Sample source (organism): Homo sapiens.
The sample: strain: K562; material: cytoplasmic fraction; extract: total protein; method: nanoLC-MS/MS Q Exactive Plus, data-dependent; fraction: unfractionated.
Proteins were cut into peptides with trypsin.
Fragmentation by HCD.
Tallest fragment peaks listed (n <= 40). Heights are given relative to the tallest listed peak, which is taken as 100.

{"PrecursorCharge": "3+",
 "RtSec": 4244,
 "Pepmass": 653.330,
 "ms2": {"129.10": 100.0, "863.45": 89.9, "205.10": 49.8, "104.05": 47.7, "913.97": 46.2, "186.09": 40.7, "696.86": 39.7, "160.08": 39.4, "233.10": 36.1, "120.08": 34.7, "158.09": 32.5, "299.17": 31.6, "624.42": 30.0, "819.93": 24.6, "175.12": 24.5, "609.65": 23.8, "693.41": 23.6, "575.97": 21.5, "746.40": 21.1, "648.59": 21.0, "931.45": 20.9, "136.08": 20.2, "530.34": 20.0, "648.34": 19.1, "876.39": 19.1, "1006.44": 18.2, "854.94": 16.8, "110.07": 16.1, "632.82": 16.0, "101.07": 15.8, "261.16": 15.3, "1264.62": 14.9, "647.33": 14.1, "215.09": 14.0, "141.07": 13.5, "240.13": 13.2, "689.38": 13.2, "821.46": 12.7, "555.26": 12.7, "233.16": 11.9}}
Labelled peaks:
175.12: y1 +R
530.34: y4 +NKL
693.41: y5 +Y
821.46: y6 +Q
1264.62: y10
632.82: y10^2
696.86: y11^2 +K
746.40: y12^2 +V
819.93: y13^2 +F
863.45: y14^2 +S
575.97: y14^3
913.97: y15^2 +T
609.65: y15^3
233.10: b2 +MT
158.09: y1-NH3
854.94: y14-NH3^2
215.09: b2-H2O
205.10: a2
647.33: precursor-H2O^3
101.07: immonium Q
104.05: immonium M
120.08: immonium F
136.08: immonium Y
Peptide matches:
* MTSFVKDAQEQYNKLR (99%)
Modifications: none
Formula: C85H136N24O27S
Bond coverage: 10 of 15
Observed mass: 1956.968 Da
Stretches of unproven order: D7-E10, N13-L15